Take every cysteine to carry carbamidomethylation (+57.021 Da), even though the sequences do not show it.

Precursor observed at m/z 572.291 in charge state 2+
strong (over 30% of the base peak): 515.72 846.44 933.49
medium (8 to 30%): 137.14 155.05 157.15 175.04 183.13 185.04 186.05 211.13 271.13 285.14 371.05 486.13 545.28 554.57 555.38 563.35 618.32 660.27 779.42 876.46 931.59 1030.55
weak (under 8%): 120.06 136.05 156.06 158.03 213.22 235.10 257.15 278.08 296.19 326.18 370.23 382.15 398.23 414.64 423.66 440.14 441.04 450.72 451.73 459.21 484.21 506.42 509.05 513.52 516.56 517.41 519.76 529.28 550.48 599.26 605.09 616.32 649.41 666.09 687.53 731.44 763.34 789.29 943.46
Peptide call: LPSGEDYNLK[Label:13C(6)15N(2)]
Posterior probability: 99%
Mods: a heavy SILAC label on K10; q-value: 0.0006; Organism: Homo sapiens; Precursor neutral mass: 1142.567 Da
What each peak is:
* 515.72 = y9²⁺
* 933.49 = y8
* 846.44 = y7
* 1030.55 = y9
* 545.28 = y4
* 137.14 = y1-H2O
* 660.27 = y5
* 563.35 = p-H2O²⁺
* 183.13 = a2
* 155.05 = y1
* 211.13 = b2
* 876.46 = b8
* 789.29 = y6
* 382.15 = y3
* 599.26 = b6
* 484.21 = b5
* 136.05 = imm(Y)

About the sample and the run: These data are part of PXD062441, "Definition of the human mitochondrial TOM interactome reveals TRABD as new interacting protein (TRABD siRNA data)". The sample is from Homo sapiens. Conditions of this sample: strain: HEK293 Flp-In T-REx; material: whole cell lysate; medium: SILAC DMEM high glucose with 10% dialyzed FBS; time: 72 h after siRNA transfection; silac mix: TRABD siRNA versus non-targeting siRNA. For digestion, trypsin was used. Note that the data were acquired on Orbitrap Ascend with HCD fragmentation. Fragment tolerance: 0.5 m/z.